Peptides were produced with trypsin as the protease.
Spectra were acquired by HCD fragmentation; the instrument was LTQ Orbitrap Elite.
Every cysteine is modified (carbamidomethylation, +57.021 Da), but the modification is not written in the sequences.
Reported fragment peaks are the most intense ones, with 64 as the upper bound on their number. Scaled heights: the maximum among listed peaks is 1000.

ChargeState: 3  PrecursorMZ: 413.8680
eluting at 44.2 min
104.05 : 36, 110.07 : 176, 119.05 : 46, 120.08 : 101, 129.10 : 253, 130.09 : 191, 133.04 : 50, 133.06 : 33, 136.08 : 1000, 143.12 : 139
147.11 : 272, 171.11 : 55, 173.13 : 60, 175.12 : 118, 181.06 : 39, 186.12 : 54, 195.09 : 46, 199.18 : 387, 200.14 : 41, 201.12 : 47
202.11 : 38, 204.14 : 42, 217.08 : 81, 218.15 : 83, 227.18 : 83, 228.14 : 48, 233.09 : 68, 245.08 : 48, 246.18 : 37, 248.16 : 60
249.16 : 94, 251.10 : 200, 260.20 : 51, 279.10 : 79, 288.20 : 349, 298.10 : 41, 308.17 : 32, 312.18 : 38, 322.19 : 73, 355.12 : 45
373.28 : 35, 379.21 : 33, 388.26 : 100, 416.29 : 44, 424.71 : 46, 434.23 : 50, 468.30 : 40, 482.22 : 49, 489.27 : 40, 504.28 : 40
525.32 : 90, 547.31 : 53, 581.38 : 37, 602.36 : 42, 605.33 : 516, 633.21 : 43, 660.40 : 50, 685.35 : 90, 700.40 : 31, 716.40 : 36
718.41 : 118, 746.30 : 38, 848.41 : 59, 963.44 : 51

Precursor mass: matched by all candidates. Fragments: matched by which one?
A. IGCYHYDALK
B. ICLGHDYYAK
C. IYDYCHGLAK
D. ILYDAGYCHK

It's C: IYDYCHGLAK. Matches (b and y ions) = 3 for A, 2 for B, 9 for C and 2 for D.

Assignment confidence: almost certain
Peak annotations: 110.07: immonium H, 129.10: y1-H2O, 130.09: y1-NH3, 133.04: immonium C(cam), 136.08: immonium Y, 147.11: y1, 200.14: y2-H2O, 201.12: y2-NH3, 218.15: y2, 249.16: a2, 308.17: internal HGL, 355.12: internal CHG, 379.21: internal HGLA, 388.26: y4, 424.71: y7(2+), 482.22: y8(2+), 525.32: y5, 685.35: y6, 848.41: y7, 963.44: y8